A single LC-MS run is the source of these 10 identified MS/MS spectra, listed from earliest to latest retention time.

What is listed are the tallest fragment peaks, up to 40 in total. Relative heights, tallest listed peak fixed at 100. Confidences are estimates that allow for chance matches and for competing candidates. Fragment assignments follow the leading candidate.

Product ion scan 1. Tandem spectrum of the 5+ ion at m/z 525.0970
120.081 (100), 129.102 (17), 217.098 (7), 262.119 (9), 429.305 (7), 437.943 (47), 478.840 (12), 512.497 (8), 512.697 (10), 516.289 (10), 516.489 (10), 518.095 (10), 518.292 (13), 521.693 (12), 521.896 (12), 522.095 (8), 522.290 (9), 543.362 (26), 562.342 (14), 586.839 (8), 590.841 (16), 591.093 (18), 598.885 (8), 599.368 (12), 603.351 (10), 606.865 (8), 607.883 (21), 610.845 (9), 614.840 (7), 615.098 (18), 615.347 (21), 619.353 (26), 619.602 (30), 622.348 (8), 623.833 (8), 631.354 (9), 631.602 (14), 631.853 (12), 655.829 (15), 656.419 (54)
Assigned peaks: y7(2+) 429.31, y8(2+) 478.84, y9(2+) 543.36, y10(2+) 607.88, y11(3+) 437.94, b2 262.12, b11(2+) 655.83, y10-H2O(2+) 598.89, y10-NH3(2+) 599.37, precursor-NH3(5+) 521.69, immonium F 120.08, precursor-NH3(5+)+i 521.90, precursor-NH3(5+)+2i 522.10
Matches:
- FNDM[Oxidation]KVRKSSTPEEVKKRKKAV, 0.90

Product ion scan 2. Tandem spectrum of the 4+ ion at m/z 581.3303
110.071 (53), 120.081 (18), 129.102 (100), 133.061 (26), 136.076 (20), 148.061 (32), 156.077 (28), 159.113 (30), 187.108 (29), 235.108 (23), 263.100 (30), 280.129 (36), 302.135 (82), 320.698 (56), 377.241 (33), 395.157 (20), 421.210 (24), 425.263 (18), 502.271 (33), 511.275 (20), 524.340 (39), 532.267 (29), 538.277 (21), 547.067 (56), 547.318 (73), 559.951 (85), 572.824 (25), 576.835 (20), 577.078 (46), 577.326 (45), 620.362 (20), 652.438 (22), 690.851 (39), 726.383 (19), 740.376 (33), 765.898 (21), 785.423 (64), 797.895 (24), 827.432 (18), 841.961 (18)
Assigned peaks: y1 156.08, y3 425.26, y6(2+) 377.24, y15(2+) 841.96, b5(2+) 320.70, b11(2+) 620.36, b14(2+) 785.42, b15-NH3(2+) 827.43, precursor-NH3(4+) 577.08, immonium H 110.07, precursor-NH3(4+)+i 577.33
Matches:
- RRIVDGKVVSETNDTKVLRH, 0.90

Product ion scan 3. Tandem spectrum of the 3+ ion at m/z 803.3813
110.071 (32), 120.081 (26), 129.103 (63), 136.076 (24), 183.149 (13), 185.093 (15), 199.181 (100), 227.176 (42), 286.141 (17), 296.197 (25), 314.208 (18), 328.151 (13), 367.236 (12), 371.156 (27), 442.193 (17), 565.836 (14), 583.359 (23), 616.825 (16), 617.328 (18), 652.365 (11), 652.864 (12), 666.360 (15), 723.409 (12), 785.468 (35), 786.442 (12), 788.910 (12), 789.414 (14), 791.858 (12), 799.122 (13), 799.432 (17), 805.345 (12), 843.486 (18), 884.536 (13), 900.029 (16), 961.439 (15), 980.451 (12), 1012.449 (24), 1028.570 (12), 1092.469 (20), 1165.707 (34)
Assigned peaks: y6 805.35, y8 961.44, y9 1092.47, y13(2+) 791.86, y18(2+) 1012.45, b2 227.18, b3 314.21, y18-CH4SO(2+) 980.45, b3-H2O 296.20, b4-H2O 367.24, a2 199.18, int(PS) 185.09, int(PSAD) 371.16, int(PSADA) 442.19, immonium H 110.07, immonium F 120.08, immonium Y 136.08
Matches:
- IISAPSADAPM[Oxidation]FVMGVNHEKYD, 0.85
- IISAPSADAPMFVM[Oxidation]GVNHEKYD, 0.05
The peaks do not settle the modification site.

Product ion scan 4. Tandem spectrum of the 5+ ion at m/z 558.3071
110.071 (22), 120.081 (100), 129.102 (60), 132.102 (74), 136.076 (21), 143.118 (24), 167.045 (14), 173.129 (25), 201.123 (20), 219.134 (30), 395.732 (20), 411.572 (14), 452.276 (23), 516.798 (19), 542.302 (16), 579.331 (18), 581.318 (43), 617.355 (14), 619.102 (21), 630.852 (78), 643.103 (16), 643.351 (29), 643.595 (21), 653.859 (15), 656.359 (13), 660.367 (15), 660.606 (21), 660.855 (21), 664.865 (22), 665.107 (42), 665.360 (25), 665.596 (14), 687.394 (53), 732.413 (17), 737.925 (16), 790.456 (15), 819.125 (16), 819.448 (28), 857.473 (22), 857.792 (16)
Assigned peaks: y1 132.10, y2 219.13, b6 790.46, b6(2+) 395.73, b7(2+) 452.28, b8(2+) 516.80, b9(2+) 581.32, b10(2+) 630.85, b11(2+) 687.39, b12(2+) 737.93, b21(3+) 819.13, y2-H2O 201.12, immonium F 120.08
Matches:
- RKEFTKLEEVLTNKKTTFFGGNSI, 0.90

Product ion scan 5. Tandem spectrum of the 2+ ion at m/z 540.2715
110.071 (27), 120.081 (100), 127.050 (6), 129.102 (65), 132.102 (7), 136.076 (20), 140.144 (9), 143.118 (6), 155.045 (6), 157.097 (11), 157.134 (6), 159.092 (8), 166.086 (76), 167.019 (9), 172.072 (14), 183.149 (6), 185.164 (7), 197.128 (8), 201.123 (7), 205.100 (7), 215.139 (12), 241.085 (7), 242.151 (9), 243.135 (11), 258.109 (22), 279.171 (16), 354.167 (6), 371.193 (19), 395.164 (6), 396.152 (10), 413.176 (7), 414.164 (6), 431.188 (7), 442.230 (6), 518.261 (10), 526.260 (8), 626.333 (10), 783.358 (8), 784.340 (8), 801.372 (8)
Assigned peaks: y1 166.09, y2 279.17, b2 172.07, b5 431.19, b8 801.37, y4-H2O 518.26, b2-NH3 155.05, b5-H2O 413.18, b5-NH3 414.16, b6-H2O 526.26, b8-H2O 783.36, int(EL-CO) 215.14, int(IQ) 242.15, int(EL) 243.14, int(QE) 258.11, int(IQE) 371.19, int(AIQE) 442.23, immonium F 120.08
Matches:
- GNSTAIQELF, 0.90

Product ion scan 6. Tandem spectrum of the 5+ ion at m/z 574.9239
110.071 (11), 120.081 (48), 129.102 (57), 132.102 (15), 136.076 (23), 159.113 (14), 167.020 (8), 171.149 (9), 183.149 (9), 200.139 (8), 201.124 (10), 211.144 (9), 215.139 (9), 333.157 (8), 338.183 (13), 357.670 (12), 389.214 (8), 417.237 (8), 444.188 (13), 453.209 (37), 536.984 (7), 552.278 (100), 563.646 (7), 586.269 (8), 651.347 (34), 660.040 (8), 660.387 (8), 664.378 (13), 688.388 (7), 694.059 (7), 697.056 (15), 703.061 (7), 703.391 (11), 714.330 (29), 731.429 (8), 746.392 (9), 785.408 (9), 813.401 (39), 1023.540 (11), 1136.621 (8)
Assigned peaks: y2 338.18, y3 453.21, y4 552.28, y5 651.35, b4 586.27, b5 714.33, b5(2+) 357.67, b6 813.40, b8 1023.54, b9 1136.62, b18(3+) 703.06, a6 785.41, int(PL-CO) 183.15, int(LS) 201.12, int(PL) 211.14, int(TL) 215.14, int(WEQ) 444.19, immonium Y 136.08, b18(3+)+i 703.39
Matches:
- NRWEQVPLIKEKLSQGVTLVVDRY, 0.90

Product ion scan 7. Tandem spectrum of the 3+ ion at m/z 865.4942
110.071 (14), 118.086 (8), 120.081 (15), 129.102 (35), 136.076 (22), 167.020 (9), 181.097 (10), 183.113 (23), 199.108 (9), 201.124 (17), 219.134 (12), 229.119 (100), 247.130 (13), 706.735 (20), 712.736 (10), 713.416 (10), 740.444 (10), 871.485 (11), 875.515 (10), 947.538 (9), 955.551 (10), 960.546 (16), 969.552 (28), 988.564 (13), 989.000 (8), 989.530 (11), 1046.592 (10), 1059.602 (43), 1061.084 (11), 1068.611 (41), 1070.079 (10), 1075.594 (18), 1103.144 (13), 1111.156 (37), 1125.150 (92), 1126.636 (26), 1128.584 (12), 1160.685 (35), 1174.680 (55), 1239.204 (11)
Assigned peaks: y1 118.09, y2 247.13, b12(2+) 713.42, b15(2+) 875.52, b17(2+) 969.55, b19(2+) 1068.61, b20(2+) 1125.15, b21(2+) 1174.68, b22(2+) 1239.20, y2-H2O 229.12, b17-H2O(2+) 960.55, b19-H2O(2+) 1059.60, int(TP-H2O) 181.10, int(TP) 199.11, immonium Y 136.08
Matches:
- [Gln->pyro-Glu]-QNALIVRYTRKVPQVSTPTLVEV, 0.90
Further peaks fit a co-eluting peptide: VQRVASVMQEYTQSGGVRPFGVSL, charge 3, m/z 865.78; its peaks: y2 219.13, b7 740.44, b8 871.49, y10 988.56, y11 1075.59, b10 1128.58

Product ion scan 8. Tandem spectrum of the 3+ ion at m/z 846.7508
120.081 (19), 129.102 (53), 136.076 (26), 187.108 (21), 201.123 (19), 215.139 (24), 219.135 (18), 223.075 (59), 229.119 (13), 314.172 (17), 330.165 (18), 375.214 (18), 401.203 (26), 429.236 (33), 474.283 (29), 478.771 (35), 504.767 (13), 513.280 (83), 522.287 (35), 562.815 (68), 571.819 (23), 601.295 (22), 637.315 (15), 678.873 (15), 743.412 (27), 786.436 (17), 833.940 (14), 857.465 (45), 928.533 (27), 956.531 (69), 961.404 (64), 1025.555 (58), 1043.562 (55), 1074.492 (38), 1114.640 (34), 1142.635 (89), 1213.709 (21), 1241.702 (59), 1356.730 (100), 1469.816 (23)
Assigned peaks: y2 219.14, b5 601.30, b8 961.40, b9 1074.49, b11(2+) 637.32, y2-H2O 201.12, immonium F 120.08, immonium Y 136.08
Matches:
- RSEIDMNDIKAFYQKM[Oxidation]YGISL, 0.90

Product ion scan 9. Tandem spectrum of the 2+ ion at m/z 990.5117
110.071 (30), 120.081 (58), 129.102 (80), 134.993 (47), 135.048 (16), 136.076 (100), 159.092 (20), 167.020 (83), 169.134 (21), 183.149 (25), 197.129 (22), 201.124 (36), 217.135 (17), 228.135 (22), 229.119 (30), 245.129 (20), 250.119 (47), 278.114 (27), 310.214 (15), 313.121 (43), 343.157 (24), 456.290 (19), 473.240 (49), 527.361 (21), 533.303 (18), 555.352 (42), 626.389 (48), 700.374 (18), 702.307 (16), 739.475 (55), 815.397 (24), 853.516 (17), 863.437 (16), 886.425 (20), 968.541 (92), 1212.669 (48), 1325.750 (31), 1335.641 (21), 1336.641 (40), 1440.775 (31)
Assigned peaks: y2 313.12, b4 456.29, b5 555.35, b6 626.39, b7 739.48, b8 853.52, b9 968.54, b10(2+) 533.30, b11 1212.67, b12 1325.75, b13 1440.78, y11-H2O 1336.64, a5 527.36, int(DI-CO) 201.12, int(PF-CO) 217.14, int(IN) 228.14, int(DI) 229.12, int(PF) 245.13, int(NY-CO) 250.12, int(NY) 278.11, int(DPFI) 473.24, immonium F 120.08, immonium Y 136.08
Matches:
- KVDIVAINDPFIDLNYM, 0.99

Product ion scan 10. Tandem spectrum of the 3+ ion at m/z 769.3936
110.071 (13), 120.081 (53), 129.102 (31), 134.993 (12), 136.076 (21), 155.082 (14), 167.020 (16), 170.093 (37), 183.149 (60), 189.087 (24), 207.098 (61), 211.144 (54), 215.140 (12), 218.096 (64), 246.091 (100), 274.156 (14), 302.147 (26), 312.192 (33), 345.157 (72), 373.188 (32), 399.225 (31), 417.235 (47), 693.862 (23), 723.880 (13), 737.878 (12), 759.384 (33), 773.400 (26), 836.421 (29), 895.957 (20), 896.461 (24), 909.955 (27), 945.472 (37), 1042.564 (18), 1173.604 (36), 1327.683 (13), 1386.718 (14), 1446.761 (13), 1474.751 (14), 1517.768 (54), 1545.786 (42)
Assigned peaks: y2 207.10, y4 417.24, b2 246.09, b3 345.16, b11 1386.72, b11(2+) 693.86, b12 1517.77, b12(2+) 759.38, b14(2+) 836.42, b15(2+) 909.96, b16(2+) 945.47, y2-H2O 189.09, y4-H2O 399.23, a2 218.10, int(PG) 155.08, int(PL-CO) 183.15, int(PL) 211.14, int(LT) 215.14, int(PLT) 312.19, int(PGFA) 373.19, immonium H 110.07, immonium F 120.08
Matches:
- NMVPFPRLHFFMPGFAPLTS, 0.90

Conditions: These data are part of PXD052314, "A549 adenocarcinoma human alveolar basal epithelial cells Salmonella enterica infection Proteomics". The study's record names Escherichia coli and Homo sapiens. Sample conditions: strain: A549; material: cells. No enzymatic digestion preceded the measurement of these peptides. The fragmentation method was HCD, and the measurements were made on Orbitrap Exploris 480.